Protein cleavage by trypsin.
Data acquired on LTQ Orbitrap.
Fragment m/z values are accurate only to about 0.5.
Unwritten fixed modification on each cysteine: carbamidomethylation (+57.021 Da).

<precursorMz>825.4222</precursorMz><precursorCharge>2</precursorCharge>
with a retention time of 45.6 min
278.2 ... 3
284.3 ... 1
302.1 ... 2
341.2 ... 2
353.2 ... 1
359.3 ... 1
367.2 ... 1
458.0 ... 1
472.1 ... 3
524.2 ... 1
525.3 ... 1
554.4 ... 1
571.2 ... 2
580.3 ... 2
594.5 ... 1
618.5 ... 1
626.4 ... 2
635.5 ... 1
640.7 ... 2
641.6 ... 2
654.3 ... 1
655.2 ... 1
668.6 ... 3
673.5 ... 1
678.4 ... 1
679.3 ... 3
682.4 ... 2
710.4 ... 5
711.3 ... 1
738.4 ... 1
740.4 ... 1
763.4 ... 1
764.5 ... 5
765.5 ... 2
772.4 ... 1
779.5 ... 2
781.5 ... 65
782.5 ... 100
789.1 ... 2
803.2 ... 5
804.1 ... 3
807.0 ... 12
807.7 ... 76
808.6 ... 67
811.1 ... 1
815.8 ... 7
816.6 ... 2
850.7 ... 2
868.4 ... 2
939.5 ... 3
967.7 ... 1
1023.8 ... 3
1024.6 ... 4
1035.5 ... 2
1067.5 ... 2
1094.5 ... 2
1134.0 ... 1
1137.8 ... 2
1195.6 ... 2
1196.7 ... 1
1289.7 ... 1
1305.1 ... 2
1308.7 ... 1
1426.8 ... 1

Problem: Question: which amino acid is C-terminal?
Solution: Lysine, written K.

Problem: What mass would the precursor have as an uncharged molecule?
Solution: It is 1648.830 Da, since (m/z − 1.00728) × 2 gives that value.

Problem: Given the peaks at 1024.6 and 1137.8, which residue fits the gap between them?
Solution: Here the gap is 113.2, a match for leucine or isoleucine (L/I) with its residue mass of 113.1.

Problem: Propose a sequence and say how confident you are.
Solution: EAQLALGNAAADATEAK(+6)
Probability: 99%

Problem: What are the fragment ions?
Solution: 764.5 [y8-H2O], 782.5 [y8], 850.7 [b9-H2O], 939.5 [b10], 1024.6 [y11], 1137.8 [y12]

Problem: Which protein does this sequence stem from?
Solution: Laminin subunit gamma-1 (Lamc1, P02468), residues 1405 to 1421.

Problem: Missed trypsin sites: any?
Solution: Missed sites: 0.

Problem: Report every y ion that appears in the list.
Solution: y8, y11 and y12.

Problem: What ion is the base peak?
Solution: The annotation at m/z 782.5 is y8, which stands for the last 8 residues (AADATEAK), charge 1+.